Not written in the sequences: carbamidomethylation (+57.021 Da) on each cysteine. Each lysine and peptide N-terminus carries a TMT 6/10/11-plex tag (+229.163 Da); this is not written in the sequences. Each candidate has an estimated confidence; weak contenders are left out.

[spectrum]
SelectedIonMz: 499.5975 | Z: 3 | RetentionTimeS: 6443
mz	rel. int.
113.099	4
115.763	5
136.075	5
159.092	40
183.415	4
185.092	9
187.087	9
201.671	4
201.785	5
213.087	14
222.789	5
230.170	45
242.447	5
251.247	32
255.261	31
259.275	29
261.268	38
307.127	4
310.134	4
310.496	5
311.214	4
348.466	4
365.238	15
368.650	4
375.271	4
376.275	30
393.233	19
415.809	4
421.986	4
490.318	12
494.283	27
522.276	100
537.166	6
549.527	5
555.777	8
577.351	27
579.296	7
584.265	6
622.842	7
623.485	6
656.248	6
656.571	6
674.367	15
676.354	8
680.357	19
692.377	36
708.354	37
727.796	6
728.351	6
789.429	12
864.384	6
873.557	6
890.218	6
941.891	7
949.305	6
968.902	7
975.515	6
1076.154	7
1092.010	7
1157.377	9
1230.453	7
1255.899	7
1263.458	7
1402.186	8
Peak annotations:
ion	m/z
y1	376.275
y2	490.318
y3	577.351
y4	692.377
y5	789.429
y6	975.515
b1	393.233
b2	522.276
b3	708.354
y4-18	674.367
a1	365.238
a2	494.283
a3	680.357
int PD-28	185.092
int PD	213.087
imm Y	136.075
imm W	159.092
cleaved tag	230.170
Best candidate: YEWPDSNK
Match confidence: 99%
Also possible: n/a
Modified residues: only the fixed ones; Molecular formula: C63[13C]8H103N13[15N]2O20; Error: -0.4 ppm; Bonds covered: 7 of 7; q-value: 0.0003; Taxon: Mytilus galloprovincialis

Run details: Sample origin: Mytilus galloprovincialis. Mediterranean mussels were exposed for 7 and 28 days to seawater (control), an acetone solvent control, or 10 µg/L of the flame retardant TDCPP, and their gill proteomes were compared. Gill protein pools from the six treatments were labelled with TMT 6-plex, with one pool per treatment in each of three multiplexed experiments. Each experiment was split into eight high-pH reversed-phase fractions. The sample: run type: fraction series; material: gills; mixed conditions: control, solvent control (acetone) and TDCPP 10 µg/L at 7 and 28 days; extract: high pH reversed-phase peptide fraction; fraction: fraction 4. Enzyme: trypsin. The mass spectrometer was LTQ Orbitrap Elite.